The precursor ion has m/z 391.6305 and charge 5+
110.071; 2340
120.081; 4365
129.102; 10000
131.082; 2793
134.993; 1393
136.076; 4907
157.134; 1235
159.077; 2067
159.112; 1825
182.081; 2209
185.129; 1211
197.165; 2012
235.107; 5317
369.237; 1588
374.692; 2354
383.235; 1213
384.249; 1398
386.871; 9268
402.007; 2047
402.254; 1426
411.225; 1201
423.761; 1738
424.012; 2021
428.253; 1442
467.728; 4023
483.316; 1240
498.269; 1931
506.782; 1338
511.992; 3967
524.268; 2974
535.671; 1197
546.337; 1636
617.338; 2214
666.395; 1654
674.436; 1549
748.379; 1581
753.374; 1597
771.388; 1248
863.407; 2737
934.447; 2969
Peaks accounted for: 546.337 (y9^2); 674.436 (y11^2); 511.992 (y13^3); 535.671 (y14^3); 129.102 (y1-H2O); 235.107 (a2); 110.071 (imm. H); 120.081 (imm. F)
Peptide matches:
1. DFSASVKKPHTLLQRVK, probability 90%
Calculated monoisotopic mass: 1953.1160 Da
Mass error: +0.1 ppm
Share of listed intensity explained: 30%
Backbone bonds with an ion: 4 of 16
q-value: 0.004
From protein: GMP synthase [glutamine-hydrolyzing] (GMPS, P49915)
Residues: 471-487
Precursor neutral mass: 1953.116 Da
Order taken from the database: D1-S3, S5-V6, P9-K17
Likely interfering peptide: KIADMGHLKY, charge 3, m/z 392.55; its peaks: 182.081 (y1); 428.253 (b4); 617.338 (y5); 748.379 (y6); 753.374 (b7); 863.407 (y7); 934.447 (y8)

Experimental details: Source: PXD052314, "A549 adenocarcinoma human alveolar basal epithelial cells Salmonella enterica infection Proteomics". Organisms in this study: Escherichia coli and Homo sapiens. The sample: strain: A549; material: cells. Enzyme: none (no digestion step). Data were collected with HCD fragmentation on Orbitrap Exploris 480.